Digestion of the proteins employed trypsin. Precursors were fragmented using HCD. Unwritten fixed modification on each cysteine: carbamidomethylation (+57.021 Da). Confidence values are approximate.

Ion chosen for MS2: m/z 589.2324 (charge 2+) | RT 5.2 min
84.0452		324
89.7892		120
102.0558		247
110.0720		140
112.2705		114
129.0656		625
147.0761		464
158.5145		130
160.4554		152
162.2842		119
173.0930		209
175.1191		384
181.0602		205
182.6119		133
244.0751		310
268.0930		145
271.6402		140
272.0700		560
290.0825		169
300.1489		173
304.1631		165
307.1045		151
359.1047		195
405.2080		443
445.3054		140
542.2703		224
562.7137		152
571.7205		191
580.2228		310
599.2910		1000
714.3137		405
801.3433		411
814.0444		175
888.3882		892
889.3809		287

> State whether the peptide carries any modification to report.
The answer is no.

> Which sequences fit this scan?
ECSSDGHTER
Probability correct: 0.99
Could also be: -

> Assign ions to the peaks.
* 84.0452 = imm(E-H2O)
* 102.0558 = a1
* 110.0720 = imm(H)
* 175.1191 = y1
* 272.0700 = b2-H2O
* 290.0825 = b2
* 300.1489 = y5++
* 304.1631 = y2
* 359.1047 = b3-H2O
* 405.2080 = y3
* 542.2703 = y4
* 580.2228 = p-H2O++
* 599.2910 = y5
* 714.3137 = y6
* 801.3433 = y7
* 888.3882 = y8

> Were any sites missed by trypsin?
No site was missed.